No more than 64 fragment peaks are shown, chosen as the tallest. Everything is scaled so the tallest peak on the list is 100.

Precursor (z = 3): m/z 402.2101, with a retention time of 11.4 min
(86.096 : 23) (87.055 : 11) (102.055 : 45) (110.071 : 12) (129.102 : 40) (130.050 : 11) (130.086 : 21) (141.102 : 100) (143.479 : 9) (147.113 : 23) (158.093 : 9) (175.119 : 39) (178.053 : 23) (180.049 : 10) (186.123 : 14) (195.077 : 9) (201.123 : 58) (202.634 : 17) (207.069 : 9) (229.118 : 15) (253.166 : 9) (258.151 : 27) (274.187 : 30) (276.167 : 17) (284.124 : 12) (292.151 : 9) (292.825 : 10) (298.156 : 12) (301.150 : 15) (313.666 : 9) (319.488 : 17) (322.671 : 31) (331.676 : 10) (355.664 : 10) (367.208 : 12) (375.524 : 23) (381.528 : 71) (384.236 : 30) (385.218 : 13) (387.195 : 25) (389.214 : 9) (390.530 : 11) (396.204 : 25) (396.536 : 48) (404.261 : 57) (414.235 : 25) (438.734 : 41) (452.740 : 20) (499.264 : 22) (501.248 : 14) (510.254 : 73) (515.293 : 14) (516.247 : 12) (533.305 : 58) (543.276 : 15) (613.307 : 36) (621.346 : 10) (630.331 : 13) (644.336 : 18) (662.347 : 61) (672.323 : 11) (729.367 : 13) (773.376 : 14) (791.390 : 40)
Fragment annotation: 86.096 [immonium L/I]; 102.055 [immonium E]; 129.102 [y1-H2O]; 130.086 [y1-NH3]; 147.113 [y1]; 201.123 [internal-DL-CO]; 202.634 [y3++]; 229.118 [internal-DL]; 258.151 [y4-H2O++]; 284.124 [b2-NH3]; 301.150 [b2]; 322.671 [y5-H2O++]; 331.676 [y5++]; 387.195 [y6-H2O++]; 396.536 [parent-NH3+++]; 404.261 [y3]; 414.235 [b3]; 452.740 [y7++]; 501.248 [y8-H2O++]; 510.254 [y8++]; 515.293 [y4-H2O]; 533.305 [y4]; 543.276 [b4]; 644.336 [y5-H2O]; 662.347 [y5]; 672.323 [b5]; 773.376 [y6-H2O]; 791.390 [y6]
Shortlist: {"K[+57.0215]DLEEETRK": "tentative, 60%", "[+57.0215]-KDLEEETRK": "doubtful, 30%"}
Too few site-determining ions to place the modification firmly.
Protein match: Condensin complex subunit capg-1 (capg-1, G5EFJ4) | Residues: 667-675 | Observed mass: 1203.608 Da

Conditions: The sample was sourced from Caenorhabditis elegans. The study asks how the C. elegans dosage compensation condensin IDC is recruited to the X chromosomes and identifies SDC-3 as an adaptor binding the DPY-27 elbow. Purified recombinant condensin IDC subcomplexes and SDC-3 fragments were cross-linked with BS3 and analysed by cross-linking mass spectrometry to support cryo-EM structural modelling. Experimental condition: treatment: BS3 cross-linking; dose: 0.5 mM BS3; extract: in-gel trypsin digest of cross-linked bands. enzyme=trypsin. Source instrument: Orbitrap Ascend.